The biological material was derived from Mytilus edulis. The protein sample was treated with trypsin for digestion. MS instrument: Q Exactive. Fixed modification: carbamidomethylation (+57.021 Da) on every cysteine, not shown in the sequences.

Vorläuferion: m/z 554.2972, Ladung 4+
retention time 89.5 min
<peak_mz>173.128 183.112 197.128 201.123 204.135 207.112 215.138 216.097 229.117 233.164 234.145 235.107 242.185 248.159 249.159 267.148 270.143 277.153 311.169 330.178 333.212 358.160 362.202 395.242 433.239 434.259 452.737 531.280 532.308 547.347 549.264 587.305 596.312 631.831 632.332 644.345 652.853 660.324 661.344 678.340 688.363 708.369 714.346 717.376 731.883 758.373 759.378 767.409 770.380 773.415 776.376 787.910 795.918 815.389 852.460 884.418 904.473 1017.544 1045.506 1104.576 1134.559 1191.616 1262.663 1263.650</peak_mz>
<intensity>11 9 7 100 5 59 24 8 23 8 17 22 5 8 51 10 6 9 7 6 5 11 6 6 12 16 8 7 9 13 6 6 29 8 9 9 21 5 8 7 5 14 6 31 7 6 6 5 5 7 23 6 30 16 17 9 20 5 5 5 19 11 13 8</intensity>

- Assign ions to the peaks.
  234.145 y2 +SK
333.212 y3 +V
434.259 y4 +T
547.347 y5 +L
395.242 y7^2 +NK
1134.559 y10 +DDD
1262.663 y11 +K
631.831 y11^2
688.363 y12^2 +I
731.883 y13^2 +S
767.409 y14^2 +A
795.918 y15^2 +G
852.460 y16^2 +I
277.153 b2 +YL
1017.544 y19-17^2
249.159 a2
216.097 internal GAS
632.332 y11^2 isotope

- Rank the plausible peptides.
  YLSFIGASIKDDDNKLTVSK
Assignment confidence: 99%

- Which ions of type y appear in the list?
  y2, y3, y4, y5, y7, y10, y11, y12, y13, y14, y15 and y16.